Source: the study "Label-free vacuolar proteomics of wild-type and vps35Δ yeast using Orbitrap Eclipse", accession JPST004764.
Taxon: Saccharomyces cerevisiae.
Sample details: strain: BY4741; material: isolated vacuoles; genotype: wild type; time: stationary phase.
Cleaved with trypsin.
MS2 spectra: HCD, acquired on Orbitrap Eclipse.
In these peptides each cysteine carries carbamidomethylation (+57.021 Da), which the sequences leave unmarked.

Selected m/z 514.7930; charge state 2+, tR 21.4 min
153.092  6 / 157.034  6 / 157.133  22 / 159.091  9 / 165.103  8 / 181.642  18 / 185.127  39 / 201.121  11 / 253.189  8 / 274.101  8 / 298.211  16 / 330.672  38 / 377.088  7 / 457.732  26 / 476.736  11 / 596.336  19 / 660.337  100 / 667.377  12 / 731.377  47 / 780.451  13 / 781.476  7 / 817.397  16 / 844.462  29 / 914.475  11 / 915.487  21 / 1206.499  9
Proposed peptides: {"IAIAPAM(ox)TPK": "85%"}
Modified residues: oxidation on M7
Mass error: -2.1 ppm
Intensity explained: 66%
Backbone bonds with an ion: 4 of 9
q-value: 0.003
Organism: Saccharomyces cerevisiae
Precursor neutral mass: 1027.571 Da
Cleavage: one end was not made by the enzyme
Order not fixed by the main ion series: P5-K10
Peak identities: y6 at 660.337; y7 at 731.377; b2 at 185.127; y6++ at 330.672; y8 at 844.462; a2 at 157.133; y9 at 915.487; y6-CH4SO at 596.336; b3 at 298.211; y7-CH4SO at 667.377